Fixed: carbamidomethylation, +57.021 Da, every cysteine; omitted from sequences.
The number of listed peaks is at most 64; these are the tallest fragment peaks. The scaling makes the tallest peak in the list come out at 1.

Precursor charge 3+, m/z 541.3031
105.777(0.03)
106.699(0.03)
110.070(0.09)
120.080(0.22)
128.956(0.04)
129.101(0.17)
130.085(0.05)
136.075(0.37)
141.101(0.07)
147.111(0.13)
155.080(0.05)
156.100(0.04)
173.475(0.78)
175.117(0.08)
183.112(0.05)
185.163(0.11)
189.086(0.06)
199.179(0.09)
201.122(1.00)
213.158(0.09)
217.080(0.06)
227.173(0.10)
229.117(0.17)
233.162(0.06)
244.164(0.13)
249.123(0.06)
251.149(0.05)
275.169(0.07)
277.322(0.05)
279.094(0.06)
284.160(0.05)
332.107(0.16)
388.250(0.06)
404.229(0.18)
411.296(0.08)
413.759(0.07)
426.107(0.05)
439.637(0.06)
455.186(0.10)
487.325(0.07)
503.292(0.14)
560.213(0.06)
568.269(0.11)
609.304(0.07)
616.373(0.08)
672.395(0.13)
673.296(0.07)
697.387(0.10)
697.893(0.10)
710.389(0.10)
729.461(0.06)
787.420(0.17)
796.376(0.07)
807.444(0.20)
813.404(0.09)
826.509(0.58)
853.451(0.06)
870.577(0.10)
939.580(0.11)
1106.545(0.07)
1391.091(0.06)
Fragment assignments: 175.117 -> y1 +R | 503.292 -> y4 +TNI | 616.373 -> y5 +L | 729.461 -> y6 +L | 826.509 -> y7 +P | 413.759 -> y7++ | 939.580 -> y8 +L | 697.387 -> y12++ | 229.117 -> b2 +DL | 796.376 -> b7 | 201.122 -> a2 | 455.186 -> int(TSEH) | 110.070 -> Imm-H | 697.893 -> y12++ iso1
Suggested sequence: DLTSEHLPLLTNIR (high)
Modified residues: none | Chemical formula: C71H120N20O23 | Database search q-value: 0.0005 | Protein: m7GpppX diphosphatase (ROHU_004588, A0A498MCN8) | Protein positions: 213-226 | Species: Labeo rohita | Residues whose order the peaks leave open: D1-L2, T3-H6, T11-I13
Probable second peptide in the scan: DLSEDLYDGQVLQK (3+, m/z 541.60): 147.111 -> y1 | 275.169 -> y2 | 388.250 -> y3 | 560.213 -> b5 | 672.395 -> y6 | 673.296 -> b6 | 787.420 -> y7

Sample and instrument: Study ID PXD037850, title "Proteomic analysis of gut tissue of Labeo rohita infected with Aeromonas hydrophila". The sample was taken from Labeo rohita. Sample conditions: material: intestine tissue; treatment: vehicle (PBS injection); time: 48 hours post infection. The enzyme used for digestion was trypsin. MS/MS on Orbitrap Fusion, fragmentation by HCD.